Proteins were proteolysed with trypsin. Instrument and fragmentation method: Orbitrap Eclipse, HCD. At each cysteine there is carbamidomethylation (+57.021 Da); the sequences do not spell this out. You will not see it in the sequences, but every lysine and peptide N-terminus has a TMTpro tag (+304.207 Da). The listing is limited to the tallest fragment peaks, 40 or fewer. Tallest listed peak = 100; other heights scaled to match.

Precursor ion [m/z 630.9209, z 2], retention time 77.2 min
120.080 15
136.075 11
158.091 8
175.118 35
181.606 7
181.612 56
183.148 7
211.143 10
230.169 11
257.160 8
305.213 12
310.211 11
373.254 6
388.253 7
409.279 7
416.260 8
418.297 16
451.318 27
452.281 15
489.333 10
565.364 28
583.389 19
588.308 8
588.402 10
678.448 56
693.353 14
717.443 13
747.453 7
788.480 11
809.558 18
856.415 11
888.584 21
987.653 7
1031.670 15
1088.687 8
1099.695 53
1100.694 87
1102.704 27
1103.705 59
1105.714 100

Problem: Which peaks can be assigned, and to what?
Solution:
y1 +R	175.118
y3 +VV	373.254
y5 +PI	583.389
y7 +LL	809.558
b1 +F	452.281
b2 +L	565.364
b3 +L	678.448
b5 +PI	888.584
b6 +V	987.653
y1-NH3	158.091
y2-NH3	257.160
PIV internal	310.211
PIVV internal	409.279
imm. F	120.080
cleaved tag	305.213

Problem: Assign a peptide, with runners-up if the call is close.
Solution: FLLPIVVR
Reliability: firm, 99%

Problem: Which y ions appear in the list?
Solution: y1, y3, y5 and y7.

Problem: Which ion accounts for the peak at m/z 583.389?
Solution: m/z 583.389 is due to y5, that is, the last 5 residues (PIVVR), charge 1+.

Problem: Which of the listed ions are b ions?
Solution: b1, b2, b3, b5 and b6.

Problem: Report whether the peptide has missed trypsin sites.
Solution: No, none.